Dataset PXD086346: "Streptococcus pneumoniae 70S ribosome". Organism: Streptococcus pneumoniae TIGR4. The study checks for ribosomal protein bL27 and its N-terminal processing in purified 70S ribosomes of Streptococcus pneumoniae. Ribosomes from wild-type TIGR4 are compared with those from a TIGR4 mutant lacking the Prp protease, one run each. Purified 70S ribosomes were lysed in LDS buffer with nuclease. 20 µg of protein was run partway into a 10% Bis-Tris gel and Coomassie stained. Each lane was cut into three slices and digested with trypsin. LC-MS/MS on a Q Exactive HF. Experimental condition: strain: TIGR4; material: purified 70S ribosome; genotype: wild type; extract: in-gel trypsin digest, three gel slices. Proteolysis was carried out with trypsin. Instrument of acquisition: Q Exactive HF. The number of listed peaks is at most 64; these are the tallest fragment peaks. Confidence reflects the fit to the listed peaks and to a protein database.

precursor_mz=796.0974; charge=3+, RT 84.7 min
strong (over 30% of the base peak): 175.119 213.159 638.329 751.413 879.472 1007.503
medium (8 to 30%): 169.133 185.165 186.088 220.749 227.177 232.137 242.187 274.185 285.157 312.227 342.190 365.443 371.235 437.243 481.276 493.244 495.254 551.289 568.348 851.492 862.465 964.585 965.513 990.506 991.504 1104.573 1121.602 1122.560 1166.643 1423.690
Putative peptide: LKEPVGQVLSDVNQQLSNYVR, 99%
Modifications: none
Chemical formula: C104H172N30O34
Matched intensity: 68%
Backbone bonds with an ion: 12 of 20
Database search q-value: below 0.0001
Protein: Membrane protein (SP_1505, A0A0H2UQZ2)
Location: 217-237
Order not shown by the fragments: L1-K2, P4-V8, S10-D11, V12-Q14
Peaks accounted for: 175.119 is y1; 185.165 is int VL-CO; 186.088 is int GQ; 213.159 is int VL; 242.187 is b2; 274.185 is y2; 285.157 is int VGQ; 371.235 is b3; 437.243 is y3; 481.276 is int PVGQV; 495.254 is y8-H2O²⁺; 551.289 is y4; 638.329 is y5; 751.413 is y6; 851.492 is b8; 879.472 is y7; 964.585 is b9; 990.506 is y8-NH3; 991.504 is y8-NH3 M+1; 1166.643 is b11